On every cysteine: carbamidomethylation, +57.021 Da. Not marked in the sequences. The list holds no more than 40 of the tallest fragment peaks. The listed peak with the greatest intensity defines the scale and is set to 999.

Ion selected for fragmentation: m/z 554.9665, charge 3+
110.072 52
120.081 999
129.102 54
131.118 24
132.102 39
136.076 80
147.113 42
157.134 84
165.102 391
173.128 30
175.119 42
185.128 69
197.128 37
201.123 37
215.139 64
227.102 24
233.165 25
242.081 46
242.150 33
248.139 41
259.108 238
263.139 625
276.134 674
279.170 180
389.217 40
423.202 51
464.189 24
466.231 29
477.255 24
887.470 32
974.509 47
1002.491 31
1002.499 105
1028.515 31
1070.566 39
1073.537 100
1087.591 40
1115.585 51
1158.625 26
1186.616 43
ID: DPNHKPELAIALTPF (prob. 0.85)
Molecular formula: C77H119N19O22 | Mass error: -0.0 ppm | Intensity explained: 50% | Precursor neutral mass: 1661.878 Da
Ion assignments: 263.139 -> y2 | 464.189 -> b4 | 466.231 -> b8 2+ | 1002.499 -> b9 | 1115.585 -> b10 | 1186.616 -> b11 | 974.509 -> a9 | 1087.591 -> a10 | 1158.625 -> a11 | 157.134 -> int(LA-CO) | 185.128 -> int(LA) | 197.128 -> int(LT-H2O) | 215.139 -> int(LT) | 227.102 -> int(PE) | 477.255 -> int(PNHK) | 110.072 -> immonium H | 120.081 -> immonium F

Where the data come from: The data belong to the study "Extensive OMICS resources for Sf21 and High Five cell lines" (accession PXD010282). Organisms in this study: Spodoptera frugiperda and Trichoplusia ni. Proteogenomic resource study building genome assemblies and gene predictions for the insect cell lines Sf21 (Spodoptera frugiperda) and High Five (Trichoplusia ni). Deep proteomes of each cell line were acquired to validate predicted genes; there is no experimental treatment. The protein sample was treated with trypsin for digestion. Fragments with a clear isotope pattern were recalculated as singly charged ions.